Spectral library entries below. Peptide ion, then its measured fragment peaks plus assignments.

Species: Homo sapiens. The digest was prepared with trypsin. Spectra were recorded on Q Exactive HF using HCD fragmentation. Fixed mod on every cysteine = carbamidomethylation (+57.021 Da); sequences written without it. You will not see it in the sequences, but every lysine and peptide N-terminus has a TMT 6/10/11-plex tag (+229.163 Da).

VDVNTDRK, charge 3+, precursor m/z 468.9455
110.072	56
112.087	41 <imm. R-NH3>
115.087	39
120.081	35
158.092	57
175.119	143
175.156	31
176.160	35
186.153	44
187.108	48
188.160	81
208.729	113
229.167	36
230.170	1000 <intact tag>
258.179	52 <y2-NH3^2+>
266.692	230 <y2^2+>
273.212	68
290.146	30
301.244	181 <a1>
303.222	32
313.243	30
317.202	81
329.238	149 <b1>
345.197	65
359.213	65
366.216	33 <y4-NH3^2+>
372.280	47
374.251	34
376.276	325 <y1>
378.257	34
416.234	79
443.261	30
444.265	715 <b2>
473.292	38
481.285	217 <y6^2+>
501.324	81
515.350	71 <y2-NH3>
524.285	193
529.318	36
532.376	32 <y2>
538.798	47 <y7^2+>
543.334	200 <b3>
579.271	52
588.332	31
604.304	101
623.851	74
624.351	108
625.356	116
629.382	42 <a4>
630.376	118 <y3-NH3>
657.377	136 <b4>
731.425	59 <y4-NH3>
783.356	46
804.436	72
845.469	48 <y5-NH3>
873.452	80 <b6>
889.435	32
890.438	69
892.445	31
1076.583	34 <y7>
1088.566	73
1090.567	78
1094.589	63
1096.582	42
Match confidence: 0.99